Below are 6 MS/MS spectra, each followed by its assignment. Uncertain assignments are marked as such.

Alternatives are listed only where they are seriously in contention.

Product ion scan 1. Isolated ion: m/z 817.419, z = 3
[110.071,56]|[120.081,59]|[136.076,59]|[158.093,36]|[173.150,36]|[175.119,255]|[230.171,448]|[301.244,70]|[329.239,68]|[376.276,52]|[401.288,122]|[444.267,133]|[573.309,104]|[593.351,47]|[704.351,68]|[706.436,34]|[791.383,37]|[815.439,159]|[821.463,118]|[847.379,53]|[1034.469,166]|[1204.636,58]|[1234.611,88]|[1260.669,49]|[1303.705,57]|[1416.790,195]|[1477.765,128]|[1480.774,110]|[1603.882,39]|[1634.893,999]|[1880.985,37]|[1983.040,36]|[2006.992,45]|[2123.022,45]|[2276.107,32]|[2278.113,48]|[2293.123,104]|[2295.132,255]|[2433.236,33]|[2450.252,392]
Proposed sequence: [TMT6plex]-VDEMSQDIVK[TMT6plex]YNTYMR (confidence 99%)
Elemental formula: C101[13C]8H174N24[15N]2O33S2 | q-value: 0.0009 | From protein: Eukaryotic translation initiation factor 3 subunit H (EIF3H, O15372) | Position in protein: 250-265
Fragment annotation: 175.119: y1+ +R, 847.379: y6+, 1204.636: y7+ +K[TMT6plex], 1303.705: y8+ +V, 1416.790: y9+ +I, 2006.992: y14+, 329.239: b1+ +[TMT6plex]-V, 444.267: b2+ +D, 573.309: b3+ +E, 704.351: b4+ +M, 791.383: b5+ +S, 1034.469: b7+ +QD, 1603.882: b10+ +IVK[TMT6plex], 1880.985: b12+ +YN, 158.093: y1-NH3+, 301.244: a1+, 2450.252: prec+, 136.076: immonium Y, 230.171: whole tag

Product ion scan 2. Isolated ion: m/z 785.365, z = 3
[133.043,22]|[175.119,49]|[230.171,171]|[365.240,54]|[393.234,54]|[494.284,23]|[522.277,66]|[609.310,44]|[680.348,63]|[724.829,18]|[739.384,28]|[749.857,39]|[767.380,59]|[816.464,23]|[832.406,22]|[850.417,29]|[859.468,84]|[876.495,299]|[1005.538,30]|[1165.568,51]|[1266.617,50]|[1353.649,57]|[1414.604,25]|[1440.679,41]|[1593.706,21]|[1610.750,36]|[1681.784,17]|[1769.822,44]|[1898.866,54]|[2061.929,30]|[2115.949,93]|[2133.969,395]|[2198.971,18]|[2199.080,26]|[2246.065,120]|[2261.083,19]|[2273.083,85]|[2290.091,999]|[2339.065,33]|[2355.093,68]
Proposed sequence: [TMT6plex]-YESASM[Oxidation]SSTC[Carbamidomethyl]EPC[Carbamidomethyl]K[TMT6plex]SR (confidence 99%)
Elemental formula: C89[13C]8H158N24[15N]2O35S3 | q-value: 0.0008 | From protein: Pericentriolar material 1 protein (PCM1, Q15154) | Position in protein: 1316-1331
Fragment annotation: 175.119: y1+ +R, 876.495: y5+, 1005.538: y6+ +E, 1165.568: y7+ +C[Carbamidomethyl], 1266.617: y8+ +T, 1353.649: y9+ +S, 1440.679: y10+ +S, 393.234: b1+ +[TMT6plex]-Y, 522.277: b2+ +E, 609.310: b3+ +S, 680.348: b4+ +A, 767.380: b5+ +S, 859.468: y5-NH3+, 1610.750: y12-CH4SO+, 1681.784: y13-CH4SO+, 850.417: b6-CH4SO+, 1414.604: b11-CH4SO+, 365.240: a1+, 494.284: a2+, 739.384: a5+, 133.043: immonium C(cam), 230.171: whole tag

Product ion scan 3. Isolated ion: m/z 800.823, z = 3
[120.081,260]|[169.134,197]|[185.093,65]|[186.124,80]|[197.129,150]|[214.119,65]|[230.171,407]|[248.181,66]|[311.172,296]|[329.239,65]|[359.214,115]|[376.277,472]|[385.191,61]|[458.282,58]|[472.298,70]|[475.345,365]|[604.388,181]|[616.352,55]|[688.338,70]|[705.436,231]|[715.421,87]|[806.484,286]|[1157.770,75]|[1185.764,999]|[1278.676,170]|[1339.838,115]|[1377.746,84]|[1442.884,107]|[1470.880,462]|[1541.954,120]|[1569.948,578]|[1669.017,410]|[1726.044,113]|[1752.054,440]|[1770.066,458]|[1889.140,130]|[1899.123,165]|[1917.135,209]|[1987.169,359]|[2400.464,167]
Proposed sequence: [TMT6plex]-EIPVESIEEVSK[TMT6plex]IIK[TMT6plex] (confidence 60%); alternatively other (confidence 40%)
Fragment annotation: 376.277: y1+ +K[TMT6plex], 359.214: b1+ +[TMT6plex]-E, 472.298: b2+ +I, 2400.464: prec+, 230.171: whole tag

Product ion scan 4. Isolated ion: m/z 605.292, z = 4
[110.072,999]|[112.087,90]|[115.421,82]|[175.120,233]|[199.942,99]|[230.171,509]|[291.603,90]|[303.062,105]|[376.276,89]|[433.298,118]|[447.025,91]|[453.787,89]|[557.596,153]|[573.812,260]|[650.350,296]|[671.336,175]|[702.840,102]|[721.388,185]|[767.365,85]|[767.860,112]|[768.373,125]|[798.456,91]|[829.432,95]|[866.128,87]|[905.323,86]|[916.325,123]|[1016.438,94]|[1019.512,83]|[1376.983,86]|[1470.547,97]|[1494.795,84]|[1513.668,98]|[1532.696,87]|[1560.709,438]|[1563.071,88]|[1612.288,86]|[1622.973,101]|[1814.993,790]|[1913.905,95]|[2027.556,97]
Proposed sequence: [TMT6plex]-SHTGDRPYQC[Carbamidomethyl]EHAGC[Carbamidomethyl]GK[TMT6plex] (confidence 90%)
Elemental formula: C94[13C]8H158N30[15N]2O32S2 | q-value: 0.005 | From protein: Zinc finger protein 143 (ZNF143, P52747) | Position in protein: 260-276
Fragment annotation: 376.276: y1+ +K[TMT6plex], 433.298: y2+ +G, 650.350: y4+ +GC[Carbamidomethyl], 721.388: y5+ +A, 1560.709: b11+, 110.072: immonium H, 112.087: immonium R-NH3, 230.171: whole tag

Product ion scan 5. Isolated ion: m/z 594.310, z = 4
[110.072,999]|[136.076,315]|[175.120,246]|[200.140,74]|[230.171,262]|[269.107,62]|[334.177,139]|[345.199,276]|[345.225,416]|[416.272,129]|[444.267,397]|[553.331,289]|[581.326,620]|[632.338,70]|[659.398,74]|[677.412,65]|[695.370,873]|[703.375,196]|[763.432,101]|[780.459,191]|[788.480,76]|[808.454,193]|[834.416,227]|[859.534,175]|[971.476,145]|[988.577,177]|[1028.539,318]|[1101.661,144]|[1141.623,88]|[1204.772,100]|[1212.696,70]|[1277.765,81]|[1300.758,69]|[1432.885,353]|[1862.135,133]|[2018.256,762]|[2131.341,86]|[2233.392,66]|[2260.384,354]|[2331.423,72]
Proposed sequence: [TMT6plex]-DVHNIYGLYVHMATADGLR (confidence 99%)
Elemental formula: C103[13C]4H165N28[15N]O30S | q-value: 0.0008 | From protein: Neutral alpha-glucosidase AB (GANAB, Q14697) | Position in protein: 570-588
Fragment annotation: 175.120: y1+ +R, 345.225: y3+ +GL, 632.338: y6+ +TAD, 703.375: y7+ +A, 834.416: y8+ +M, 971.476: y9+ +H, 345.199: b1+ +[TMT6plex]-D, 444.267: b2+ +V, 581.326: b3+ +H, 695.370: b4+ +N, 808.454: b5+ +I, 1028.539: b7+ +YG, 1141.623: b8+ +L, 416.272: a2+, 553.331: a3+, 780.459: a5+, 269.107: int HM, 334.177: int IYG, 110.072: immonium H, 136.076: immonium Y, 230.171: whole tag

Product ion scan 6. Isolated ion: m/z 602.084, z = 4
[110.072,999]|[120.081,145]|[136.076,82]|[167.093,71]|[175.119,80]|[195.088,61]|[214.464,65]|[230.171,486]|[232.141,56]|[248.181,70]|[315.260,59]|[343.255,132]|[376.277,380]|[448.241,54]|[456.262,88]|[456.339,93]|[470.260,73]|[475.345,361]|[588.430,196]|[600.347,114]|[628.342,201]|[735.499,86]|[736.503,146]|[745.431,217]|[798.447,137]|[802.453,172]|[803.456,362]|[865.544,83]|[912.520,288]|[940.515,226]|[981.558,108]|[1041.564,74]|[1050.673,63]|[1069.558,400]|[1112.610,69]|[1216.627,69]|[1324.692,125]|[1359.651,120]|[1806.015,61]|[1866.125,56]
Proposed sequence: [TMT6plex]-GFGHIGIAVPDVYSAC[Carbamidomethyl]K[TMT6plex]R (confidence 90%)
Elemental formula: C103[13C]8H175N27[15N]2O28S | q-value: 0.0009 | From protein: Lactoylglutathione lyase (GLO1, Q04760) | Position in protein: 124-141
Fragment annotation: 175.119: y1+ +R, 1112.610: y7+, 1324.692: y9+ +PD, 628.342: b4+, 798.447: b6+ +IG, 745.431: y4-H2O+, 600.347: a4+, 110.072: immonium H, 120.081: immonium F, 136.076: immonium Y, 230.171: whole tag

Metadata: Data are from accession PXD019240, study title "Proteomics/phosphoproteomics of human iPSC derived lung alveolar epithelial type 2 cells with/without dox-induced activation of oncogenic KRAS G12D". The biological source of the sample is Homo sapiens. The enzyme used for digestion was trypsin. Tandem mass spectra were obtained on Q Exactive HF-X. Fragment m/z values are singly charged equivalents where a charge could be assigned, and as recorded otherwise.